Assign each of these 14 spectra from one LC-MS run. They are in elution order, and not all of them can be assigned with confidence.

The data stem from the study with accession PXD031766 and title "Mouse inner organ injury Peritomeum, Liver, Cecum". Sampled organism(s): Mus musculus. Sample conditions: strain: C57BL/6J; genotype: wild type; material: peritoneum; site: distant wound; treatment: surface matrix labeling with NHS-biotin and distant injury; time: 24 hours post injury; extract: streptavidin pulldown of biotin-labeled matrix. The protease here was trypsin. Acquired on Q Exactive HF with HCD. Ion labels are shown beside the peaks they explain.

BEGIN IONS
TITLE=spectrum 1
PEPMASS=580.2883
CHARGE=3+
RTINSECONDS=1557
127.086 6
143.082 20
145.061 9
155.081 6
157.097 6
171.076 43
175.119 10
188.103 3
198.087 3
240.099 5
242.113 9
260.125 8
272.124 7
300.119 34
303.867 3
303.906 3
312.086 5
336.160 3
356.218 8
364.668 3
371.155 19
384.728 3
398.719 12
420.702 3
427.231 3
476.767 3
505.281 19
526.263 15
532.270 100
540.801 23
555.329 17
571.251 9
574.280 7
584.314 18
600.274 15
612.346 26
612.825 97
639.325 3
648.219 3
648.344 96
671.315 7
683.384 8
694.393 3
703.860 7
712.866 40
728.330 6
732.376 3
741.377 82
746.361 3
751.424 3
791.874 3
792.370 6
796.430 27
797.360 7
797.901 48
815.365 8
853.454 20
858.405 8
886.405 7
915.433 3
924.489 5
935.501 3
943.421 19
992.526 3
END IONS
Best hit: no peptide assigned

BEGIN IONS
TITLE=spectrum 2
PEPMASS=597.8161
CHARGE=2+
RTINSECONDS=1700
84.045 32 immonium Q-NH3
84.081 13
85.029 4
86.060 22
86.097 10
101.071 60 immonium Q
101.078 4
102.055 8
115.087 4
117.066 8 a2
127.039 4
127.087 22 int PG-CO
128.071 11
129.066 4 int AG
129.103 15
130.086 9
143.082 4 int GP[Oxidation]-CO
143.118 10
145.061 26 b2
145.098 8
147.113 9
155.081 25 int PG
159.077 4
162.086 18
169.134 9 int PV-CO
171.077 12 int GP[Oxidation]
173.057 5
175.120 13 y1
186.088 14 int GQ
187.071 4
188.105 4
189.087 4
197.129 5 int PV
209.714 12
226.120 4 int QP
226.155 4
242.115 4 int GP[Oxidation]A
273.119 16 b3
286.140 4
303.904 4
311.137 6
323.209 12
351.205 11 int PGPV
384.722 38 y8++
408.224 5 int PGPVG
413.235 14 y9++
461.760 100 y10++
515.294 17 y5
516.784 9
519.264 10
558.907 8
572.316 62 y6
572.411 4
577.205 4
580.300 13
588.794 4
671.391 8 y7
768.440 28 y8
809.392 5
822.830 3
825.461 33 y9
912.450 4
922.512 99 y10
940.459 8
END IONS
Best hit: SGQPGPVGP[Oxidation]AGVR
Assignment confidence: 0.70

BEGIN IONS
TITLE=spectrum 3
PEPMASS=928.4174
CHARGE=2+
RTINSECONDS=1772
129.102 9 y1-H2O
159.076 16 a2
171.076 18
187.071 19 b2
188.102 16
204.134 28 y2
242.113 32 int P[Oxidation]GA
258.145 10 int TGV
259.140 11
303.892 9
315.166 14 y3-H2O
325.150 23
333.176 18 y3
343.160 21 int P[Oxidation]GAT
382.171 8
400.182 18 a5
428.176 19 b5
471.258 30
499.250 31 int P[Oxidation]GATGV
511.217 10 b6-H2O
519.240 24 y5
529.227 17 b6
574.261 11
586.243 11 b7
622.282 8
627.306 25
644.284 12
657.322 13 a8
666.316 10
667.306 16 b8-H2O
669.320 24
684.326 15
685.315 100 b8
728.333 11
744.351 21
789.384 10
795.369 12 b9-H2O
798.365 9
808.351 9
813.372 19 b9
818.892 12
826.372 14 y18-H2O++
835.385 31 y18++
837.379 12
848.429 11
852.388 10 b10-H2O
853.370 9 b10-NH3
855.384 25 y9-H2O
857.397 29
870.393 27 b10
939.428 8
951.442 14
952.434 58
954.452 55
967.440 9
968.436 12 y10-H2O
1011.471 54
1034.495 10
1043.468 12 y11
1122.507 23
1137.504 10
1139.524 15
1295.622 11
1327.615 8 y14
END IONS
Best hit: GEP[Oxidation]GATGVQGP[Oxidation]P[Oxidation]GP[Oxidation]AGEEGK
Assignment confidence: 0.70

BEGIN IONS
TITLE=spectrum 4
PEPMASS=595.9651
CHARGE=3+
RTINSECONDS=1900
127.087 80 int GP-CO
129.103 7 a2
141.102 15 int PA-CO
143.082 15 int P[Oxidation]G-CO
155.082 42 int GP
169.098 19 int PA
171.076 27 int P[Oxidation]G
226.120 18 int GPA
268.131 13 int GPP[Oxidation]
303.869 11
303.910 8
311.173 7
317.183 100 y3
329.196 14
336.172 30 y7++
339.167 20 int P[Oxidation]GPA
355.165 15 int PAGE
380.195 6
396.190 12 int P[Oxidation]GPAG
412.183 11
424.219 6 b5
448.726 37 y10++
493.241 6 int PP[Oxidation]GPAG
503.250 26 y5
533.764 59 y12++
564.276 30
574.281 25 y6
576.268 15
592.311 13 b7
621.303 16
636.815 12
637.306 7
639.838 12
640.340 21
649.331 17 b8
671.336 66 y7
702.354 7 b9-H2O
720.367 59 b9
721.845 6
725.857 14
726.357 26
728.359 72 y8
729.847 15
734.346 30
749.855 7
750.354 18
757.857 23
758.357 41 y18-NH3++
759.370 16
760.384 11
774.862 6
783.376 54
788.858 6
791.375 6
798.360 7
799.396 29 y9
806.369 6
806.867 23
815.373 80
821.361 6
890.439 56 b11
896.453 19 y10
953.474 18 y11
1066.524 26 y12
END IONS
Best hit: VGPP[Oxidation]GPAGAP[Oxidation]GPAGPAGEP[Oxidation]GK
Assignment confidence: 0.65

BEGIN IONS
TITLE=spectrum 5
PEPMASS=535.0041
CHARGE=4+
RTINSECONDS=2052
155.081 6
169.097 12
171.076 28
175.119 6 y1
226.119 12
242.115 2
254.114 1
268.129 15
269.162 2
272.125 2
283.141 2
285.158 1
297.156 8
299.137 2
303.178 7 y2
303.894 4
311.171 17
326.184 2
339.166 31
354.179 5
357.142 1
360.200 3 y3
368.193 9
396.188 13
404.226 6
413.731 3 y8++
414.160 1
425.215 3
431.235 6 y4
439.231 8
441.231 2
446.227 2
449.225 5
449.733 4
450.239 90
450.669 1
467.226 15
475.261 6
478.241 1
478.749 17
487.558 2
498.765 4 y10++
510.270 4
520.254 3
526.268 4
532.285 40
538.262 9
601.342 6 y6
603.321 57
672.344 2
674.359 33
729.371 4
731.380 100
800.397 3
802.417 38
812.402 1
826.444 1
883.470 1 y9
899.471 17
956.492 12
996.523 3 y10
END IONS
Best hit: GSP[Oxidation]GADGPAGSP[Oxidation]GTP[Oxidation]GPQGIAGQR
Assignment confidence: 0.20
Runners-up: GSPGADGP[Oxidation]AGSP[Oxidation]GTP[Oxidation]GPQGIAGQR [0.15]
Positional isomers that this scan does not fully resolve.

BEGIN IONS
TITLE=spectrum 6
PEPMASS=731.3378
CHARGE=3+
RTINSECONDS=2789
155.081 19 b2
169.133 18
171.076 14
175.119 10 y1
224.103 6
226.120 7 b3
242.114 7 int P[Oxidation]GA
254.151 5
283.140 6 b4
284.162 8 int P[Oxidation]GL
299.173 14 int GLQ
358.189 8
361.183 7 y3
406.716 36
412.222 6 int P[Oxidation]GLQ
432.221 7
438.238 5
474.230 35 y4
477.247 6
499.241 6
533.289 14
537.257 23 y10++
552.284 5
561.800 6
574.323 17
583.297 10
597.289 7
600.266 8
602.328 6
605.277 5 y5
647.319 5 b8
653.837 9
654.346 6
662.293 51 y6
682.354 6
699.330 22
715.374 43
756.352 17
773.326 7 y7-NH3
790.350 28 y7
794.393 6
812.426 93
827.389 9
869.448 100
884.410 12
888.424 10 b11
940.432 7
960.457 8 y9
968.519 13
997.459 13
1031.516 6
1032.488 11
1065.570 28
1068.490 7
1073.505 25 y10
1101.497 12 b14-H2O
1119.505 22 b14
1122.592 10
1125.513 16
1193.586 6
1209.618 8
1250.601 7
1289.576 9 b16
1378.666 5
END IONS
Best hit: GPAGPP[Oxidation]GPP[Oxidation]GASGSP[Oxidation]GLQGMP[Oxidation]GER
Assignment confidence: 0.55
Runners-up: GPAGPPGP[Oxidation]P[Oxidation]GASGSP[Oxidation]GLQGMP[Oxidation]GER [0.10]
Positional isomers that this scan does not fully resolve.

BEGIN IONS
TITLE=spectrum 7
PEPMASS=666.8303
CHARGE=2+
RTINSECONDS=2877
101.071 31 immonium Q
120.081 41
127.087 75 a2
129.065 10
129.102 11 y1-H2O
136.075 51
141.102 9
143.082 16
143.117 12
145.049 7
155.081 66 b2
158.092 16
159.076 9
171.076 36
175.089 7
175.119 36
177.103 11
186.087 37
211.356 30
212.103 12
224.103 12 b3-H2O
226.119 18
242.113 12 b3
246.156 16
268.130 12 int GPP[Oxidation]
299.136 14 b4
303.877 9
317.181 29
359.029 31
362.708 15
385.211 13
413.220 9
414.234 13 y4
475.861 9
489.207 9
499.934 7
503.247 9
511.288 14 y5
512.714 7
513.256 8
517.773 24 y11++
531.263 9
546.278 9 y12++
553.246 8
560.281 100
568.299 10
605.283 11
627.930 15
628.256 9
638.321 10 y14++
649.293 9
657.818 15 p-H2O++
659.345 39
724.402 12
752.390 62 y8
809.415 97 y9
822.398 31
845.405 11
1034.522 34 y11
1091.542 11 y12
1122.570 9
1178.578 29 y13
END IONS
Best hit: GPSGPQGPSGPP[Oxidation]GPK
Assignment confidence: 0.50
Runners-up: GPSGPQGPSGPPGP[Oxidation]K [0.25]
Positional isomers that this scan does not fully resolve.

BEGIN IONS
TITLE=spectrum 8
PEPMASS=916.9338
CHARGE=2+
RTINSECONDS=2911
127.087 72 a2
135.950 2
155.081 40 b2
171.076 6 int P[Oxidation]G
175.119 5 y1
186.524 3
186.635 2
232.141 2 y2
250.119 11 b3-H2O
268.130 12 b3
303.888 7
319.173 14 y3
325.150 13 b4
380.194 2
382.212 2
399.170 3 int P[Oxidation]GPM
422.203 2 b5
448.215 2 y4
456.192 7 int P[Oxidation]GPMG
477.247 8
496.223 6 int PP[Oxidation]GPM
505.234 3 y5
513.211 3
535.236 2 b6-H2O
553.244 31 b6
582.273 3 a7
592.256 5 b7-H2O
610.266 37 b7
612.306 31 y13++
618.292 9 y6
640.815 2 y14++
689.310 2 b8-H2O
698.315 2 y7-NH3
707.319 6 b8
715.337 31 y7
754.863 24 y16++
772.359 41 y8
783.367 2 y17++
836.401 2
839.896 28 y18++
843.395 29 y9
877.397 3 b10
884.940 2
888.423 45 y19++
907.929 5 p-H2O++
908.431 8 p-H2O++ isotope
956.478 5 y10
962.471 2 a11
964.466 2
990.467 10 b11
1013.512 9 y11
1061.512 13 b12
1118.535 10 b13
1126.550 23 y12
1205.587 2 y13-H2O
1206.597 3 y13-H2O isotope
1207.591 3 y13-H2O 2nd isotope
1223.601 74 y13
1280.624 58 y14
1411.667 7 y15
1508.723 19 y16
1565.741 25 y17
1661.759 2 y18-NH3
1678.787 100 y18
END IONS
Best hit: GPP[Oxidation]GPMGPP[Oxidation]GLAGPP[Oxidation]GESGR
Assignment confidence: 0.90
Precursor error: +0.4 ppm
Source protein: Collagen alpha-1(I) chain (Col1a1, P11087)
Species: Mus musculus

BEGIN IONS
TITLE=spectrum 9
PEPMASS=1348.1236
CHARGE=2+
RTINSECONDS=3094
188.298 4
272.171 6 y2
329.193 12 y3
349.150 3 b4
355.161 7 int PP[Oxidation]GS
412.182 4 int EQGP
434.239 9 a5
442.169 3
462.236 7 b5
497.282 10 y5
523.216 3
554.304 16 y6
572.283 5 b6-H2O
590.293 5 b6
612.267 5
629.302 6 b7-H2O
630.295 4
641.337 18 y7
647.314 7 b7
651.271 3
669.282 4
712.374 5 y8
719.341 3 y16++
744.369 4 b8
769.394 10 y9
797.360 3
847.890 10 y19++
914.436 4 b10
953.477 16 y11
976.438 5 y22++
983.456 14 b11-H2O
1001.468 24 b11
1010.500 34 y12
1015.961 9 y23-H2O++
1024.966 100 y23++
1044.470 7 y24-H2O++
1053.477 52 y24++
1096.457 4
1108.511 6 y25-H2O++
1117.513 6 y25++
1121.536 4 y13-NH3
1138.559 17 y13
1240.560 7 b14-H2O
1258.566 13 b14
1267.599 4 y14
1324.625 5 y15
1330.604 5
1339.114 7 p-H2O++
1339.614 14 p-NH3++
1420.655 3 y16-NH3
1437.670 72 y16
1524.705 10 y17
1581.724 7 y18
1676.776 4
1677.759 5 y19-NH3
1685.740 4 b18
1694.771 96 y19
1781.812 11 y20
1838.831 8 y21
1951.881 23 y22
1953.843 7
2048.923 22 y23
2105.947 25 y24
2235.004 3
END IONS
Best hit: GFSGLQGPP[Oxidation]GSP[Oxidation]GSP[Oxidation]GEQGPSGASGPAGPR
Assignment confidence: 0.90
Precursor error: +2.1 ppm
Source protein: Collagen alpha-1(I) chain (Col1a1, P11087)
Species: Mus musculus

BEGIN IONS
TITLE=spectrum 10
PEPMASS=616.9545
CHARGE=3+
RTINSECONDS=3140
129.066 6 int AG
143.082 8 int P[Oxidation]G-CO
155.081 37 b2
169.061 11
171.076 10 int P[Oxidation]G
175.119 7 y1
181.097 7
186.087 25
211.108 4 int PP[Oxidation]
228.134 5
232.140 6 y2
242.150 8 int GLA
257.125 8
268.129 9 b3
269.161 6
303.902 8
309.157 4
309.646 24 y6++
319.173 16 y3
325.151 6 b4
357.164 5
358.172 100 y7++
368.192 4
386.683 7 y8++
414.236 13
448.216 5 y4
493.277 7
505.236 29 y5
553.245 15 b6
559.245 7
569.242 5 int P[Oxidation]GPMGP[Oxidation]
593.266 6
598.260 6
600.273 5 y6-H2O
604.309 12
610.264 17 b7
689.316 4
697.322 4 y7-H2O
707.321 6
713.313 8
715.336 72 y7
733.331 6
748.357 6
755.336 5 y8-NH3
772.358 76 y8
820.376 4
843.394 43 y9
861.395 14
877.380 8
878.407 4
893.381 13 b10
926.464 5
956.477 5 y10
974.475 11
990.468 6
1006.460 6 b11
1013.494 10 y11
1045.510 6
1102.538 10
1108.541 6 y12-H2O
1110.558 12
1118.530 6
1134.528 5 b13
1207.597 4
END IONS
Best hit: GPP[Oxidation]GPMGP[Oxidation]P[Oxidation]GLAGPP[Oxidation]GESGR
Assignment confidence: 0.65

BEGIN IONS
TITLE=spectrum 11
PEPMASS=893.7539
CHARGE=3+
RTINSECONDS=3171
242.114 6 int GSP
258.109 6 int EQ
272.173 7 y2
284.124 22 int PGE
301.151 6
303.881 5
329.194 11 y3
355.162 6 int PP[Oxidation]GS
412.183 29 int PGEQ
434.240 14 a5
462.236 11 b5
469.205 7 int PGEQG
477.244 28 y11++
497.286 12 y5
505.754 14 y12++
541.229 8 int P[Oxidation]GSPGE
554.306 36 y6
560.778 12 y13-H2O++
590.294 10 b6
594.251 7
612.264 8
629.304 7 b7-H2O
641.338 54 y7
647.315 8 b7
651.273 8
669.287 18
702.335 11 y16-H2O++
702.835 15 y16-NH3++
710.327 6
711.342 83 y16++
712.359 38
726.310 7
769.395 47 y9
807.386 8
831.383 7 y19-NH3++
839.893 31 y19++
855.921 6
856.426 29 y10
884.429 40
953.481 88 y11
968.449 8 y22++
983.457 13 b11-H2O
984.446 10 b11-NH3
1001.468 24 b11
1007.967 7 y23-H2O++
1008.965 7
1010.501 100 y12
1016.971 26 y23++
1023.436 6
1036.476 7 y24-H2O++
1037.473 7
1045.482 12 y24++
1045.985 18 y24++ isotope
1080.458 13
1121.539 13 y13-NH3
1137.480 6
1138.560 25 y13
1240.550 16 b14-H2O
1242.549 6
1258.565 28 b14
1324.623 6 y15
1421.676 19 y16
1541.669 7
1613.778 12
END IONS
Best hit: GFSGLQGPP[Oxidation]GSP[Oxidation]GSPGEQGPSGASGPAGPR
Assignment confidence: 0.70

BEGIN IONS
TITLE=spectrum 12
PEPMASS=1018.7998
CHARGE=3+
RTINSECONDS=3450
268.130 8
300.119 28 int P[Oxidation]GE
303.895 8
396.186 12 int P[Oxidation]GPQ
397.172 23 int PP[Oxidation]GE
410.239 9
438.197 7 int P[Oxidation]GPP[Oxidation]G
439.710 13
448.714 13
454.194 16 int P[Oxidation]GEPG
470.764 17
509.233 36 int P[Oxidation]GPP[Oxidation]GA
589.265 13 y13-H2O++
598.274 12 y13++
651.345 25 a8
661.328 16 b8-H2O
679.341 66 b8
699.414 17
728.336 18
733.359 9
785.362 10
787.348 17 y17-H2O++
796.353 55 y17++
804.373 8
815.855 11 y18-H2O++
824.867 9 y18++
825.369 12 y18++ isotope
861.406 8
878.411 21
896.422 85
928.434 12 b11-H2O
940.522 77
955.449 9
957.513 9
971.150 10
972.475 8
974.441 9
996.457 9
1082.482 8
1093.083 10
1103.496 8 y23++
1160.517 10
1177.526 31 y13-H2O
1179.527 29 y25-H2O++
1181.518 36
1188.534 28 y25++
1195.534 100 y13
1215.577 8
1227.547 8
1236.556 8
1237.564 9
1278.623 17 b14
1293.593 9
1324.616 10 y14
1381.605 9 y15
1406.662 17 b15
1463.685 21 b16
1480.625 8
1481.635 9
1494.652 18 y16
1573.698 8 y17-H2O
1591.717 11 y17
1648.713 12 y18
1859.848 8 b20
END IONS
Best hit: GLP[Oxidation]GPP[Oxidation]GAP[Oxidation]GPQGFQGPP[Oxidation]GEPGEPGGSGPMGPR
Assignment confidence: 0.35

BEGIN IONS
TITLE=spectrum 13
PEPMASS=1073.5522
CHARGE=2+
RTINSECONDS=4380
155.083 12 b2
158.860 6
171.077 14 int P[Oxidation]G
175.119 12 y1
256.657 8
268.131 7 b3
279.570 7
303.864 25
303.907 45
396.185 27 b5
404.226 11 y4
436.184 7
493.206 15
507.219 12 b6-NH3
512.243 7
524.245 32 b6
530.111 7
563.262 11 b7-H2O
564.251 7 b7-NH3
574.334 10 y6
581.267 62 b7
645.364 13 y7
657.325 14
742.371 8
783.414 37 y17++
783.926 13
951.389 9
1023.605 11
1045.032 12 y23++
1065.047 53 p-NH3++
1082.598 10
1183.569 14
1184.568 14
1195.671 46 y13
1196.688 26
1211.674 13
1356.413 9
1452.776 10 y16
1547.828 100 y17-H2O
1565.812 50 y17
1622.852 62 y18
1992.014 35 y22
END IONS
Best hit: GPP[Oxidation]GAQGP[Oxidation]P[Oxidation]GSP[Oxidation]GPLGIAGLTGAR
Assignment confidence: 0.60

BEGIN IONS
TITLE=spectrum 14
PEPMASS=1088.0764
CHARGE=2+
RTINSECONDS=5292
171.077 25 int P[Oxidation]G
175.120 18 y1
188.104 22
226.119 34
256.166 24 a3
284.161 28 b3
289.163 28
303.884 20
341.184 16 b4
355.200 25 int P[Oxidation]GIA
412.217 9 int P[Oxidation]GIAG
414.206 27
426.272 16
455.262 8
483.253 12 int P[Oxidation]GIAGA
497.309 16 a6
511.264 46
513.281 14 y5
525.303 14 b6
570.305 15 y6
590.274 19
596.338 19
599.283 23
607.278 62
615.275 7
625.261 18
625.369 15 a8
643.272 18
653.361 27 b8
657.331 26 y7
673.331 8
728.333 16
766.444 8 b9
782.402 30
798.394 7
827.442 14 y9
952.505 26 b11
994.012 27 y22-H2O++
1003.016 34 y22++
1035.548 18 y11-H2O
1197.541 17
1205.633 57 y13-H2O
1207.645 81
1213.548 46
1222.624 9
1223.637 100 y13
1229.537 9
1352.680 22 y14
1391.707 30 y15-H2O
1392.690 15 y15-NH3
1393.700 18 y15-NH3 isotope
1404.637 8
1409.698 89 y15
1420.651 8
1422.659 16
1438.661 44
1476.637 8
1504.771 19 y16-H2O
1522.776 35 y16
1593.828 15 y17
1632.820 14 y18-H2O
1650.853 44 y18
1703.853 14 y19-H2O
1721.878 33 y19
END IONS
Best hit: GLP[Oxidation]GIAGALGEP[Oxidation]GP[Oxidation]LGISGPP[Oxidation]GAR
Assignment confidence: 0.70